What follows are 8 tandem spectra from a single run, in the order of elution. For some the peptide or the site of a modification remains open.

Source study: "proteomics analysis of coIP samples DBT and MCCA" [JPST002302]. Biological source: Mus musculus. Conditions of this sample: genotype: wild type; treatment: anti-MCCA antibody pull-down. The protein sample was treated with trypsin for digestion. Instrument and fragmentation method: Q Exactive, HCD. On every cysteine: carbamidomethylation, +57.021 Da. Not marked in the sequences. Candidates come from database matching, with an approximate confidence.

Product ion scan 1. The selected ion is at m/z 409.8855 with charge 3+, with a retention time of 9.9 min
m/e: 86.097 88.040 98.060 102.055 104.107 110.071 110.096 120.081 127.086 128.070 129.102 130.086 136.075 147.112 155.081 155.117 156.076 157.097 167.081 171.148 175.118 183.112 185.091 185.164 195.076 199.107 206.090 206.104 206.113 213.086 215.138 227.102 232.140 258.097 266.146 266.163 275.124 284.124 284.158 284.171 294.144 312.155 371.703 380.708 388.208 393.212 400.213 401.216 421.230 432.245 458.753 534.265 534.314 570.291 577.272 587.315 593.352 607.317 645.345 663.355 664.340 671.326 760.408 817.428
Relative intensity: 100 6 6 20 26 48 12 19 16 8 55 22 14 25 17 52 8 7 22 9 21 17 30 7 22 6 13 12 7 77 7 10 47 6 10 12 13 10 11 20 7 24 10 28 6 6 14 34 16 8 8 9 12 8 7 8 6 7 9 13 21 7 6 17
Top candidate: (+26)-EGVVGPELHHK
Assignment confidence: 70%
Lower-ranked matches: none of these - 30%
Interpreted peaks: 147.112 (y1 +K); 284.171 (y2 +H); 421.230 (y3 +H); 534.314 (y4 +L); 663.355 (y5 +E); 760.408 (y6 +P); 380.708 (y6++); 817.428 (y7 +G); 458.753 (y8++ +V); 213.086 (b2 +(+26)-EG); 312.155 (b3 +V); 129.102 (y1-H2O); 130.086 (y1-NH3); 266.163 (y2-H2O); 645.345 (y5-H2O); 371.703 (y6-H2O++); 400.213 (y7-H2O++); 195.076 (b2-H2O); 294.144 (b3-H2O); 393.212 (b4-H2O); 128.070 (a1); 185.091 (a2); 284.158 (a3); 127.086 (GP-CO internal); 155.081 (GP internal); 157.097 (GV internal); 199.107 (PE-CO internal); 227.102 (PE internal); 275.124 (HH internal); 284.124 (GPE internal); 388.208 (LHH internal); 86.097 (L/I immonium); 102.055 (E immonium); 110.071 (H immonium)

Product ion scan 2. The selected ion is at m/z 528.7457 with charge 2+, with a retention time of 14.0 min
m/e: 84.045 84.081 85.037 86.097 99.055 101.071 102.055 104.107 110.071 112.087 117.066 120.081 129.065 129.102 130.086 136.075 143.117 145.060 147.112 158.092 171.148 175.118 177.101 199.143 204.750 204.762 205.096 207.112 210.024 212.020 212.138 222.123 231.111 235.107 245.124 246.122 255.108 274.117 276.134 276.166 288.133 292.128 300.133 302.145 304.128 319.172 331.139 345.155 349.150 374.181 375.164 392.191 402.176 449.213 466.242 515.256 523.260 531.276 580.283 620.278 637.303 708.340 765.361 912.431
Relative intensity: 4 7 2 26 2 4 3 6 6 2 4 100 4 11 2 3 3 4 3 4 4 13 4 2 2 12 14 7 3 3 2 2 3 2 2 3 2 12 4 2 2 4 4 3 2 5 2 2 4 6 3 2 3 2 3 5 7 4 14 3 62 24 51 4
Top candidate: GSFGAGGGFGSR
Assignment confidence: 99%
Interpreted peaks: 175.118 (y1 +R); 319.172 (y3 +GS); 466.242 (y4 +F); 523.260 (y5 +G); 580.283 (y6 +G); 637.303 (y7 +G); 708.340 (y8 +A); 765.361 (y9 +G); 912.431 (y10 +F); 145.060 (b2 +GS); 292.128 (b3 +F); 349.150 (b4 +G); 158.092 (y1-NH3); 245.124 (y2-NH3); 302.145 (y3-NH3); 449.213 (y4-NH3); 620.278 (y7-NH3); 374.181 (y9-H2O++); 274.117 (b3-H2O); 331.139 (b4-H2O); 402.176 (b5-H2O); 117.066 (a2); 101.071 (GA-CO internal); 129.065 (GA internal); 177.101 (FG-CO internal); 205.096 (FG internal); 207.112 (SF-CO internal); 235.107 (SF internal); 276.134 (FGA internal); 112.087 (R-NH3 immonium); 120.081 (F immonium)

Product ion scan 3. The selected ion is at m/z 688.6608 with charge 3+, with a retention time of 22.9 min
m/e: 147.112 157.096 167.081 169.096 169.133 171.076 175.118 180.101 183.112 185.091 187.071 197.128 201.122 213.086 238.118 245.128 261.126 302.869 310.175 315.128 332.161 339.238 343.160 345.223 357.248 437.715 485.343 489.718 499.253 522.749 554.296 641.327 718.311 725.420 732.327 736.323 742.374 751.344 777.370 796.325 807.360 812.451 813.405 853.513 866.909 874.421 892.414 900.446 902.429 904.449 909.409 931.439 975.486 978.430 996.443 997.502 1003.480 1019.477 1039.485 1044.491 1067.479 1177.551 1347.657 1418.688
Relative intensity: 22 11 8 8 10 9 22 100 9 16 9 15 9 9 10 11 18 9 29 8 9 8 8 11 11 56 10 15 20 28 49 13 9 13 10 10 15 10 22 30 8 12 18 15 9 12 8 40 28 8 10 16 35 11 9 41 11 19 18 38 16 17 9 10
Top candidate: unassigned

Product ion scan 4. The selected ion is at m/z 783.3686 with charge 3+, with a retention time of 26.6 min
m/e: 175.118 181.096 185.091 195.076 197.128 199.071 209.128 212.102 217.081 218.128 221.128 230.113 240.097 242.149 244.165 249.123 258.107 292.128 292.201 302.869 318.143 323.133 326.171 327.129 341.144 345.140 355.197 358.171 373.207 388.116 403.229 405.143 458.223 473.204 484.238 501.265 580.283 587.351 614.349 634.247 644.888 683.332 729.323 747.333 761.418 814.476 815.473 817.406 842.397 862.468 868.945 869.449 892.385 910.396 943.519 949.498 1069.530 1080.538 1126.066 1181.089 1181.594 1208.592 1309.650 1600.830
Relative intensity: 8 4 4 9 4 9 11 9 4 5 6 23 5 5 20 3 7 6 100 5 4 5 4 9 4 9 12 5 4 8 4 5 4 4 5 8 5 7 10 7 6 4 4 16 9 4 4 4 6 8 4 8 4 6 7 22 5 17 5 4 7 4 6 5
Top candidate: TQQEM(ox)LYQTQMSTFIQEPK isolated at M+1
Assignment confidence: 99%
Interpreted peaks: 244.165 (y2 +PK); 373.207 (y3 +E); 501.265 (y4 +Q); 614.349 (y5 +I); 761.418 (y6 +F); 862.468 (y7 +T); 949.498 (y8 +S); 1080.538 (y9 +M); 1208.592 (y10 +Q); 1309.650 (y11 +T); 230.113 (b2 +TQ); 358.171 (b3 +Q); 634.247 (b5 +EM(ox)); 747.333 (b6 +L); 910.396 (b7 +Y); 355.197 (y3-H2O); 484.238 (y4-NH3); 212.102 (b2-H2O); 341.144 (b3-NH3); 683.332 (b6-CH4SO); 729.323 (b6-H2O); 892.385 (b7-H2O); 405.143 (QEM(ox) internal)

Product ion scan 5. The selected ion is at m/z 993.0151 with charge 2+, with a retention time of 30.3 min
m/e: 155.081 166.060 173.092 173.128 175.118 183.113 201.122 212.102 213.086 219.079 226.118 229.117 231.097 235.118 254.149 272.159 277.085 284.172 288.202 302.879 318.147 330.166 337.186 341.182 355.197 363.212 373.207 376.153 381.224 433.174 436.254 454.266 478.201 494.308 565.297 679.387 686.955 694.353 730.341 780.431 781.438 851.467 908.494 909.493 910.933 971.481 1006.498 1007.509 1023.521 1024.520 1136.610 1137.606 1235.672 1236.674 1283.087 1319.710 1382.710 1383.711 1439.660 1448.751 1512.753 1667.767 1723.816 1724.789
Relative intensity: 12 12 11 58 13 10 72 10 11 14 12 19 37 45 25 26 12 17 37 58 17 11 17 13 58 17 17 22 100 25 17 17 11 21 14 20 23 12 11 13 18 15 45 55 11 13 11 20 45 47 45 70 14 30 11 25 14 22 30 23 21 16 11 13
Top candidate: SIATVEM(ox)VIDGATGQLPHK isolated at M+2
Assignment confidence: 99%
Interpreted peaks: 284.172 (y2 +HK); 381.224 (y3 +P); 494.308 (y4 +L); 679.387 (y6 +GQ); 780.431 (y7 +T); 851.467 (y8 +A); 908.494 (y9 +G); 1023.521 (y10 +D); 1136.610 (y11 +I); 1235.672 (y12 +V); 1382.710 (y13 +M(ox)); 201.122 (b2 +SI); 272.159 (b3 +A); 373.207 (b4 +T); 363.212 (y3-H2O); 1006.498 (y10-NH3); 183.113 (b2-H2O); 254.149 (b3-H2O); 355.197 (b4-H2O); 454.266 (b5-H2O); 730.341 (b7-H2O); 173.128 (a2); 155.081 (AT-H2O internal); 173.092 (AT internal); 229.117 (VE internal); 235.118 (PH internal); 277.085 (EM(ox) internal); 330.166 (TVE internal); 376.153 (VEM(ox) internal); 781.438 (y7 iso1); 909.493 (y9 iso1); 1007.509 (y10-NH3 iso1); 1024.520 (y10 iso1); 1137.606 (y11 iso1); 1236.674 (y12 iso1); 1383.711 (y13 iso1)

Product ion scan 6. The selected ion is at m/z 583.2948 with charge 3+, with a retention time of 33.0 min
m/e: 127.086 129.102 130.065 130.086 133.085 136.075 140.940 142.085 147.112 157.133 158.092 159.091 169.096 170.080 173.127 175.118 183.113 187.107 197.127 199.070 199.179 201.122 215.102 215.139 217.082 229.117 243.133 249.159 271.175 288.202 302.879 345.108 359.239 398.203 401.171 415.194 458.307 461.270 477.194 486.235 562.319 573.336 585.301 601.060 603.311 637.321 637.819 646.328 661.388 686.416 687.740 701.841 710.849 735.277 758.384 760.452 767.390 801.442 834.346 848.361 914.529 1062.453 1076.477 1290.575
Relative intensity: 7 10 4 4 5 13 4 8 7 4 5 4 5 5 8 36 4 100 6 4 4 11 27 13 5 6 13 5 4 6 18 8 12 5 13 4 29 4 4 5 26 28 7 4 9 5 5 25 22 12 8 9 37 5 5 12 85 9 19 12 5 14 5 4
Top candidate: DVLEEPEIDLDVALR plus a sodium ion in place of a proton (+21.982 Da), site not determined
Assignment confidence: 90%
Interpreted peaks: 175.118 (y1 +R); 288.202 (y2 +L); 359.239 (y3 +A); 458.307 (y4 +V); 573.336 (y5 +D); 686.416 (y6 +L); 801.442 (y7 +D); 914.529 (y8 +I); 646.328 (y11++ +E(na)PE); 710.849 (y12++ +E); 767.390 (y13++ +L); 215.102 (b2 +DV); 834.346 (b7); 1062.453 (b9 +ID); 1290.575 (b11 +LD); 158.092 (y1-NH3); 271.175 (y2-NH3); 637.321 (y11-H2O++); 637.819 (y11-NH3++); 701.841 (y12-H2O++); 758.384 (y13-H2O++); 187.107 (a2); 201.122 (ID-CO internal); 215.139 (LE-CO internal); 229.117 (ID internal); 243.133 (LE internal)

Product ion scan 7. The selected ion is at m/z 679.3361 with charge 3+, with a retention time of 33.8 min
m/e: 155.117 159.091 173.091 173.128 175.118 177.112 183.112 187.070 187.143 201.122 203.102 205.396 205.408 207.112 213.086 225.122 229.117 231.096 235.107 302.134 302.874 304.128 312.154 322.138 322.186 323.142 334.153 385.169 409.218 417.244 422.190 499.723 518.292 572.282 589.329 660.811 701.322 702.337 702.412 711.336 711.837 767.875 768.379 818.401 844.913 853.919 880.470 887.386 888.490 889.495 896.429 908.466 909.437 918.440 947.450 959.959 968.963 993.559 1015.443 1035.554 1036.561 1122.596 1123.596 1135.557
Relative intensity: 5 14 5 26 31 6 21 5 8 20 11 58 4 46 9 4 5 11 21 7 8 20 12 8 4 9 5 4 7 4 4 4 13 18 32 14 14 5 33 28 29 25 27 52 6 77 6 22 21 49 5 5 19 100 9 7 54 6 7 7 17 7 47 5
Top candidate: no reliable match

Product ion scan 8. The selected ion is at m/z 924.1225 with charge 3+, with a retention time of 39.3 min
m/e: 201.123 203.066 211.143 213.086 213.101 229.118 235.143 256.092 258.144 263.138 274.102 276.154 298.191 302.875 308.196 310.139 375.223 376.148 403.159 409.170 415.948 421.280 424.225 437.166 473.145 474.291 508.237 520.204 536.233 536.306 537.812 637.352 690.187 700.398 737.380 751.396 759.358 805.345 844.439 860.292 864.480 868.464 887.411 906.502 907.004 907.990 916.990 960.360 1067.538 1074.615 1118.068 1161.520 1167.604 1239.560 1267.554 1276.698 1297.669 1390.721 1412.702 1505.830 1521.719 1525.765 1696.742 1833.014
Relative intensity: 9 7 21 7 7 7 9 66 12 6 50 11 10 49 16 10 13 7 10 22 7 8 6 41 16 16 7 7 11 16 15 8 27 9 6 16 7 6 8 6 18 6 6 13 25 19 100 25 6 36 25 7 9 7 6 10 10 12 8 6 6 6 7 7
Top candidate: DSAYVTWDPPIIDGGSPIINYVVEK and a sodium ion in place of a proton (+21.982 Da), position not fixed by the fragments
Assignment confidence: 90%
Interpreted peaks: 276.154 (y2 +EK); 375.223 (y3 +V); 474.291 (y4 +V); 637.352 (y5 +Y); 751.396 (y6 +N); 864.480 (y7 +I); 1074.615 (y9 +PI); 537.812 (y9++); 1412.702 (y13); 868.464 (y16++ +PII); 916.990 (y17++ +P); 1067.538 (y19++ +WD); 1118.068 (y20++ +T); 1167.604 (y21++ +V); 203.066 (b2 +DS); 274.102 (b3 +A); 437.166 (b4 +Y); 536.233 (b5 +V); 1696.742 (b16); 258.144 (y2-H2O); 907.990 (y17-H2O++); 256.092 (b3-H2O); 805.345 (b7-H2O); 409.170 (a4); 508.237 (a5); 201.123 (VT internal); 211.143 (PI internal); 213.086 (DP internal); 229.118 (VE internal); 235.143 (YV-CO internal); 263.138 (YV internal); 308.196 (PPI internal); 310.139 (DPP internal); 403.159 (TWD internal); 421.280 (PPII internal); 700.398 (PIINYV internal)